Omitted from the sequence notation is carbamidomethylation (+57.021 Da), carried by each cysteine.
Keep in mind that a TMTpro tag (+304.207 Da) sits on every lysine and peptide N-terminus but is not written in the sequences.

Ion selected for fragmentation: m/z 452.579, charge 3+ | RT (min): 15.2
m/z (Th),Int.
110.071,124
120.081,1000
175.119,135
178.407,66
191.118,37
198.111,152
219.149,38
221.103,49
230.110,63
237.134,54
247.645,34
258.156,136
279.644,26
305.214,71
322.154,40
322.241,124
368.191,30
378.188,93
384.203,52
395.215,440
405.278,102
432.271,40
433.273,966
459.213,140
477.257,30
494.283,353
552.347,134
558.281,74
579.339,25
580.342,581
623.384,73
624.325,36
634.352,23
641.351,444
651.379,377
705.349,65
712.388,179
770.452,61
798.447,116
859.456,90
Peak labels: 110.07: immonium H | 120.08: immonium F | 175.12: y1 | 198.11: y3-CH4SO++ | 230.11: y3++ | 237.13: VH internal | 247.65: y4-CH4SO++ | 258.16: y2-CH4SO | 279.64: y4++ | 305.21: tag ion | 322.15: y2 | 384.20: FVH internal | 395.22: y3-CH4SO | 405.28: a1 | 433.27: b1 | 459.21: y3 | 494.28: y4-CH4SO | 552.35: a2 | 558.28: y4 | 580.34: b2 | 623.38: a3 | 634.35: b3-NH3 | 641.35: y5-CH4SO | 651.38: b3 | 705.35: y5 | 712.39: y6-CH4SO | 770.45: a4 | 798.45: b4 | 859.46: y7-CH4SO
Possible identities:
* QFAFVHM[+15.9949]R [99%]
Monoisotopic mass: 1354.7141 Da
Intensity explained: 91%
Bonds covered: 7 of 7
Taxon: Homo sapiens
Measured neutral mass: 1354.715 Da
Stretches of unproven order: none

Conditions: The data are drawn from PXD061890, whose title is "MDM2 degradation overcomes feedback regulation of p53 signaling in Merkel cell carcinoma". The sample originates from Homo sapiens. Proteins were digested with trypsin. Instrument: Orbitrap Fusion Lumos; fragmentation: HCD.